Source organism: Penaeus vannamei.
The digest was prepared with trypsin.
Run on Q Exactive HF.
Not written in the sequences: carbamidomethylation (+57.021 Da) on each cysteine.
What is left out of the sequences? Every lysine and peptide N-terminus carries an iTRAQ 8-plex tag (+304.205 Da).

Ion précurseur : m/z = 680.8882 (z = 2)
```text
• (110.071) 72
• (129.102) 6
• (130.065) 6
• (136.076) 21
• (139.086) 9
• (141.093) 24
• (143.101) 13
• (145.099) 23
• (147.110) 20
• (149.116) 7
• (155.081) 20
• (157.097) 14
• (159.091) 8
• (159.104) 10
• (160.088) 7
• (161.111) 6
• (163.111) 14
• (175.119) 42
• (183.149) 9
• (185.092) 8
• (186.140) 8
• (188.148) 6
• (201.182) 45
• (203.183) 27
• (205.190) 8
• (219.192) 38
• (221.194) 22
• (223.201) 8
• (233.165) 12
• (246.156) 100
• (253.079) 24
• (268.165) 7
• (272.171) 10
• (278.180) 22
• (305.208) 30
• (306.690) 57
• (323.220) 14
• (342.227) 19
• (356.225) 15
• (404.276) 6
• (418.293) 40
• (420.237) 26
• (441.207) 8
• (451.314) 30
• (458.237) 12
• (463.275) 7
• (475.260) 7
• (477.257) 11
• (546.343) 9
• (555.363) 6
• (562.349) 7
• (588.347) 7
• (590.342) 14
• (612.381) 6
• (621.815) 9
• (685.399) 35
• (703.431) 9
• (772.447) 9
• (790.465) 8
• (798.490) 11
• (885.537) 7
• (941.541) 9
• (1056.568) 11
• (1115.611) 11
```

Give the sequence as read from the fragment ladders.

The precursor at m/z 680.8882, charge 2+, has a neutral mass of 1359.762 Da.

Start at 19.018 (water plus a proton) and follow the y series from the C-terminus:
y1 175.119: +156.101 = R
y2 246.156: +71.037 = A
y4 458.237: +212.081 = perhaps D + P (order unknown)
y(n) 941.541: +483.304 = a gap, not read here
Difference between MH+ and the last y ion: 419.23 = D with the terminal +304.21

Start at 1.007 (a proton) and follow the b series from the N-terminus:
b1 420.237: +419.230 = D with the terminal +304.21
b2 477.257: +57.020 = G
b3 590.342: +113.085 = L/I
b4 703.431: +113.089 = L/I
b5 790.465: +87.034 = S
b(n) 1115.611: +325.146 = a gap, not read here
Mass difference, last b ion to MH+ minus H2O: 227.15 = perhaps A + R (order unknown)

The complement of y 458.237 lies 113.07 from b 790.465: L/I

From these steps alone: DGLLSL{212.081}AR. L is written for L/I.

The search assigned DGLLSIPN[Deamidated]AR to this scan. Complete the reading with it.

Gap 212.081 -> PN[Deamidated] (212.080)
The peptide's calculated mass is 1359.766 Da.

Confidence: 98%
Fragment matches: y(1) (175.119) | y(2) (246.156) | b(1) (420.237) | y(4)-NH3 (441.207) | y(4) (458.237) | b(2) (477.257) | a(3) (562.349) | b(3) (590.342) | b(4) (703.431) | b(5)-H2O (772.447) | b(5) (790.465) | b(6)-H2O (885.537) | y(9) (941.541) | b(8) (1115.611)